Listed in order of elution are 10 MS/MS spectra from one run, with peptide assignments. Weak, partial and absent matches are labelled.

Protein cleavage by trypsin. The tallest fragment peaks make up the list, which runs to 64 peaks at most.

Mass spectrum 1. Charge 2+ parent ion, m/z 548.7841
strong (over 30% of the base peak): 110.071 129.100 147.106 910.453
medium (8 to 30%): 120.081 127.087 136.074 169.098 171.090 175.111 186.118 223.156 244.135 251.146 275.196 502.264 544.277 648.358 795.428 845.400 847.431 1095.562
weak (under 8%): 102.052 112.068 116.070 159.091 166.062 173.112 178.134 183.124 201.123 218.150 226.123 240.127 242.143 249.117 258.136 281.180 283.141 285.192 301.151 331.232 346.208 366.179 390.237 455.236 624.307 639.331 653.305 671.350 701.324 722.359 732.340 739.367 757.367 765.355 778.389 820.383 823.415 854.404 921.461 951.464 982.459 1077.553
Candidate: GKDFSTELAK selected as M+1
Confidence: 90%
Next best: none found
Mods: none | Formula: C48H78N12O17 | Explained intensity: 17% | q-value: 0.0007
Peak labels:
* 120.081 = imm(F)
* 169.098 = b2-NH3+
* 201.123 = y2-NH3+
* 218.150 = y2+
* 283.141 = b3-H2O+
* 301.151 = b3+
* 331.232 = y3+
* 648.358 = y6+
* 795.428 = y7+
* 910.453 = y8+

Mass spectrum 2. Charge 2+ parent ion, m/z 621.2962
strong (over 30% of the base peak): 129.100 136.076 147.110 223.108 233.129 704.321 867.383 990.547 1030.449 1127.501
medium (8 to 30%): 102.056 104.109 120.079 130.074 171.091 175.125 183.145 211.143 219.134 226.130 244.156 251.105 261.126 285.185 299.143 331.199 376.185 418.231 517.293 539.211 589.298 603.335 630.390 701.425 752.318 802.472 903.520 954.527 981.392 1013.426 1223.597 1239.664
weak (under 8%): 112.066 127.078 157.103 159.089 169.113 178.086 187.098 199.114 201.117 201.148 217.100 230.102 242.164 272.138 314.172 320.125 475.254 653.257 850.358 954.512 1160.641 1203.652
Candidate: IPYYDNVNDK selected as M+1
Confidence: 99%
Next best: none found
Mods: none | Formula: C56H81N13O19 | Explained intensity: 37% | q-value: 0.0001
Peak labels:
* 136.076 = imm(Y)
* 147.110 = y1+
* 211.143 = b2+
* 376.185 = y3+
* 475.254 = y4+
* 539.211 = int. PYYD
* 589.298 = y5+
* 653.257 = int. PYYDN
* 704.321 = y6+
* 850.358 = y7-NH3+
* 867.383 = y7+
* 1013.426 = y8-NH3+
* 1030.449 = y8+
* 1127.501 = y9+

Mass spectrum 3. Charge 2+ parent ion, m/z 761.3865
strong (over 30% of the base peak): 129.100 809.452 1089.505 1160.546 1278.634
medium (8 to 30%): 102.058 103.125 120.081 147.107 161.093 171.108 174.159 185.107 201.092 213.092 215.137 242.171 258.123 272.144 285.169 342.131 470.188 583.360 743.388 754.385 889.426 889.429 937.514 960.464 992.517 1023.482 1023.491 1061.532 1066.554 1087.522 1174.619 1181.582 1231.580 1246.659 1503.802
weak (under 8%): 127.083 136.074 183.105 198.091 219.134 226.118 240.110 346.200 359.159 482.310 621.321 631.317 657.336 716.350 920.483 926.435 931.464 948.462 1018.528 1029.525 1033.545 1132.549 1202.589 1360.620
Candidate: IEPDEQPETPIPR selected as M+1
Confidence: 99%
Next best: none found
Mods: none | Formula: C66H105N17O24 | Explained intensity: 29% | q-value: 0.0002
Peak labels:
* 215.137 = a2+
* 342.131 = int. EPD
* 470.188 = int. PDEQ
* 482.310 = y4+
* 583.360 = y5+
* 809.452 = y7+
* 920.483 = y8-NH3+
* 937.514 = y8+
* 1066.554 = y9+
* 1181.582 = y10+
* 1231.580 = b11-H2O+
* 1278.634 = y11+

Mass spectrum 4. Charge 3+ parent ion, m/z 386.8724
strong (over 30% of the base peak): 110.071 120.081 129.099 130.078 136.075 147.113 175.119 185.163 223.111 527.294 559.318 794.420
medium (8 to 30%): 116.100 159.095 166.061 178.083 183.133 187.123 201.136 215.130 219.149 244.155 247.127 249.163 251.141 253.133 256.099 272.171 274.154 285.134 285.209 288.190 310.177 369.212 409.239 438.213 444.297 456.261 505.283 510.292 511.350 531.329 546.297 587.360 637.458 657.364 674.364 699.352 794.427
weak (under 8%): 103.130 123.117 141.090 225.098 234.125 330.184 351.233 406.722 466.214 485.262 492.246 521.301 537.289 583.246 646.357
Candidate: SYIHFTVYK selected as M+1
Confidence: 99%
Next best: none found
Mods: none | Formula: C57H80N12O14 | Explained intensity: 36% | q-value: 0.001
Peak labels:
* 110.071 = imm(H)
* 120.081 = imm(F)
* 136.075 = imm(Y)
* 147.113 = y1+
* 223.111 = a2+
* 310.177 = y2+
* 409.239 = y3+
* 510.292 = y4+
* 657.364 = y5+
* 794.420 = y6+

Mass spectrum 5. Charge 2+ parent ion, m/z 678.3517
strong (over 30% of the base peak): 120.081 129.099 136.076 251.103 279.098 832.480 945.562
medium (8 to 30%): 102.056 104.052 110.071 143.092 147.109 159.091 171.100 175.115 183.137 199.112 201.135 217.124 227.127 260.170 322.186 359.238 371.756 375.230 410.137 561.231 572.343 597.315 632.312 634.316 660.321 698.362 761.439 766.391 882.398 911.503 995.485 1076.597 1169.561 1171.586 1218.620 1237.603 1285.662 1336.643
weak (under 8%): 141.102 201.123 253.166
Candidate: DYMLASESVVLK selected as M+1
Confidence: 85%
Next best: anything else [15%]
Mods: none | Formula: C60H99N13O20S | Explained intensity: 35% | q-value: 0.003
Peak labels:
* 102.056 = imm(E)
* 104.052 = imm(M)
* 136.076 = imm(Y)
* 251.103 = a2+
* 279.098 = b2+
* 410.137 = b3+
* 761.439 = y7+
* 832.480 = y8+
* 945.562 = y9+
* 1076.597 = y10+

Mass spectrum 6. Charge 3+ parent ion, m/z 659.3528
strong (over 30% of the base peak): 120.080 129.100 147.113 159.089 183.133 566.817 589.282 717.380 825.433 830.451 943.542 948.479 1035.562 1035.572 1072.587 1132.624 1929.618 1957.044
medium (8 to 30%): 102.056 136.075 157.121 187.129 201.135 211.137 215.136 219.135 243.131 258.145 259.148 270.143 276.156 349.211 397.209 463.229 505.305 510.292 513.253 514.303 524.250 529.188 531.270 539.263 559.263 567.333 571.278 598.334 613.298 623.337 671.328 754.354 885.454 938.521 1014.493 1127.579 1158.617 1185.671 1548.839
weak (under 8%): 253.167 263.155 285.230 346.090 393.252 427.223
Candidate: QALNN[Deamidated]FTLELIKPSEEK selected as M+1
Confidence: 50%
Next best: QALN[Deamidated]NFTLELIKPSEEK selected as M+1 [30%]; anything else [20%]
Peak labels (top candidate):
* 102.056 = imm(E)
* 120.080 = imm(F)
* 147.113 = y1+
* 258.145 = y2-H2O+
* 276.156 = y2+
* 427.223 = b4+
* 524.250 = b5-H2O+
* 571.278 = y5-H2O+
* 589.282 = y5+
* 671.328 = b6-H2O+
* 717.380 = y6+
* 830.451 = y7+
* 885.454 = b8-H2O+
* 943.542 = y8+
* 1014.493 = b9-H2O+
* 1072.587 = y9+
* 1127.579 = b10-H2O+
* 1185.671 = y10+
* 1548.839 = y13+

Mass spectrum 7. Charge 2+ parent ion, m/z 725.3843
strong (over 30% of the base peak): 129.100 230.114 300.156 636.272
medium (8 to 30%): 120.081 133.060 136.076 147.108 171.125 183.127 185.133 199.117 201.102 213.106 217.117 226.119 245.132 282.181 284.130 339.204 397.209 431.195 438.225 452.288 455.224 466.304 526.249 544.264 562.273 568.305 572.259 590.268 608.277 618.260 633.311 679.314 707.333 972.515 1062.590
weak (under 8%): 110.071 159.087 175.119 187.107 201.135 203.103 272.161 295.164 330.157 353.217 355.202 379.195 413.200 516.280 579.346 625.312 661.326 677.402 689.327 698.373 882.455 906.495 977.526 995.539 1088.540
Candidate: EAITEPLQLPQPN
Confidence: 75%
Next best: anything else [25%]
Peak labels:
* 133.060 = y1+
* 230.114 = y2+
* 339.204 = int. PLQ
* 397.209 = b4-H2O+
* 452.288 = int. PLQL
* 455.224 = y4+
* 526.249 = b5-H2O+
* 544.264 = b5+
* 568.305 = y5+
* 677.402 = int. PLQLPQ
* 882.455 = b8+
* 906.495 = y8+
* 977.526 = b9-H2O+
* 995.539 = b9+

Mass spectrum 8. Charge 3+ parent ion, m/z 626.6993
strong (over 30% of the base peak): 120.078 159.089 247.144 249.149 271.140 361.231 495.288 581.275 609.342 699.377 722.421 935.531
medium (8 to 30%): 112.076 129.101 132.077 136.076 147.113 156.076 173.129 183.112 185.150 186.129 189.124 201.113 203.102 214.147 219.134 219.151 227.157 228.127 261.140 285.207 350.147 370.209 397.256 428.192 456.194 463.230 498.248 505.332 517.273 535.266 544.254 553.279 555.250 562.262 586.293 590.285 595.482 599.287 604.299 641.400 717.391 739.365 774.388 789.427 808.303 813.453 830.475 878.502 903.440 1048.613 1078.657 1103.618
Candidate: NK[Formyl]VFSILLGGVIPDHLK
Confidence: 55%
Next best: [Formyl]-NKVFSILLGGVIPDHLK [15%]; anything else [30%]
Peak labels (top candidate):
* 120.078 = imm(F)
* 129.101 = y1-H2O+
* 136.076 = b2++
* 147.113 = y1+
* 271.140 = b2+
* 350.147 = int. PDH
* 370.209 = b3+
* 397.256 = y3+
* 463.230 = int. IPDH
* 517.273 = b4+
* 586.293 = b5-H2O+
* 609.342 = y5+
* 699.377 = b6-H2O+
* 717.391 = b6+
* 722.421 = y6+
* 813.453 = b7-NH3+
* 830.475 = b7+
* 878.502 = y8+
* 935.531 = y9+
* 1048.613 = y10+

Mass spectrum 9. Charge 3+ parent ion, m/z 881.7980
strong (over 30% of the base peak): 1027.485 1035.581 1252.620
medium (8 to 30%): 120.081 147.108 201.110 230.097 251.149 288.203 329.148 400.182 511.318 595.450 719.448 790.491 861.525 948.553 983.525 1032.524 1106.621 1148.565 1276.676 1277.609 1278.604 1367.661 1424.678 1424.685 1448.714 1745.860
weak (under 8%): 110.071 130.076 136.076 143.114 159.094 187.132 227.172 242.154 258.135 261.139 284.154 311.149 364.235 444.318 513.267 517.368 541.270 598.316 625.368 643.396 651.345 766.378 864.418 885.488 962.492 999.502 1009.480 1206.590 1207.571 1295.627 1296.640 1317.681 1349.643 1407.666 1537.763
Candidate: LHIASEN[Deamidated]NFPTAAGLASSAAGFAALIK
Confidence: 85%
Next best: LHIASENN[Deamidated]FPTAAGLASSAAGFAALIK [10%]
Mods: deamidation on N7 | Formula: C119H187N31O37 | Explained intensity: 40% | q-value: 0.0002
Peak labels (top candidate):
* 110.071 = imm(H)
* 120.081 = imm(F)
* 251.149 = b2+
* 364.235 = b3+
* 444.318 = y4+
* 651.345 = b6+
* 719.448 = y7+
* 766.378 = b7+
* 790.491 = y8+
* 861.525 = y9+
* 948.553 = y10+
* 1009.480 = b9-H2O+
* 1027.485 = b9+
* 1035.581 = y11+
* 1106.621 = y12+
* 1207.571 = b11-H2O+
* 1278.604 = b12-H2O+
* 1296.640 = b12+
* 1349.643 = b13-H2O+
* 1367.661 = b13+
* 1407.666 = b14-NH3+
* 1424.678 = b14+
* 1537.763 = b15+

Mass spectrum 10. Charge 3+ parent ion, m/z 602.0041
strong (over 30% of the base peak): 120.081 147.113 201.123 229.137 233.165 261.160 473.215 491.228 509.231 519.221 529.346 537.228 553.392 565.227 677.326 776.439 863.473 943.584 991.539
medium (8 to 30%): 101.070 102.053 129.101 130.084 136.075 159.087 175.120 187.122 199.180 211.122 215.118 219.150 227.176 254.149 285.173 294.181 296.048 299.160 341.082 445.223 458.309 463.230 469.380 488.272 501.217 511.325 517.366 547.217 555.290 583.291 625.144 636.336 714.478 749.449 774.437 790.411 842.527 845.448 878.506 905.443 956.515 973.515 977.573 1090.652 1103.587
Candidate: LASIIDSLQSGW[Trp->Kynurenin]AGILR
Confidence: 40%
Next best: anything else [60%]
Peak labels:
* 101.070 = imm(Q)
* 175.120 = y1+
* 254.149 = b3-H2O+
* 458.309 = y4+
* 529.346 = y5+
* 776.439 = y7+
* 863.473 = y8+
* 973.515 = y9-H2O+
* 991.539 = y9+